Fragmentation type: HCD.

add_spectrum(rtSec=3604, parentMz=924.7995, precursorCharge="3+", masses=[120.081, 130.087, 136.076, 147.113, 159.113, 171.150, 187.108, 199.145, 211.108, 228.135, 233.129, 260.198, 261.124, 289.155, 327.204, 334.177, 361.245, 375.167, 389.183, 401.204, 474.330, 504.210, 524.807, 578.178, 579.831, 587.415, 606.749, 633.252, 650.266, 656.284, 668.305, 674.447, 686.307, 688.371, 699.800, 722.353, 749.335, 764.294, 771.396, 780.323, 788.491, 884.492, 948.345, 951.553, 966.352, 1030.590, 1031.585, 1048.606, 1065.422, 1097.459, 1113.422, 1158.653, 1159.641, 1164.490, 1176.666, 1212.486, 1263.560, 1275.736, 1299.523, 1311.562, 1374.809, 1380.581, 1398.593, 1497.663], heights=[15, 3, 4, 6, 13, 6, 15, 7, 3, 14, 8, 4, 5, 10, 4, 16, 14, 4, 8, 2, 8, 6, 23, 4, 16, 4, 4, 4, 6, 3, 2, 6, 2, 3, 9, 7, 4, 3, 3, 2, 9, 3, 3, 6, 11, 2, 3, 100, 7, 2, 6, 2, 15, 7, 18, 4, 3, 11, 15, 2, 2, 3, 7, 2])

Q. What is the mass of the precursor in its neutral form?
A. From (m/z − 1.00728) × 3 we get 2771.377 Da.

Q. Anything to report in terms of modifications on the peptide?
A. None to report.

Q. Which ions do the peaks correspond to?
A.
147.113,y1 +K
260.198,y2 +L
361.245,y3 +T
474.330,y4 +L
587.415,y5 +L
674.447,y6 +S
788.491,y7 +N
951.553,y8 +Y
1048.606,y9 +P
524.807,y9++
1176.666,y10 +Q
1275.736,y11 +V
1374.809,y12 +V
187.108,b2 +SV
334.177,b3 +F
722.353,b6 +PYQ
1097.459,b9 +DEM
1299.523,b11 +SD
1398.593,b12 +V
1497.663,b13 +V
130.087,y1-NH3
1030.590,y9-H2O
1031.585,y9-NH3
1158.653,y10-H2O
1159.641,y10-NH3
579.831,y10-H2O++
1380.581,b12-H2O
159.113,a2
171.150,int VV-CO
199.145,int VV
228.135,int VQ
233.129,int PY-CO
261.124,int PY
327.204,int VVQ
375.167,int PYN
389.183,int PYQ
401.204,int SDVV
504.210,int PYQD
633.252,int PYQDE
688.371,int PYNSLL
764.294,int PYQDEM
120.081,immonium F
136.076,immonium Y

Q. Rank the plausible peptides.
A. SVFPYQDEMSDVVVQPYNSLLTLK - confident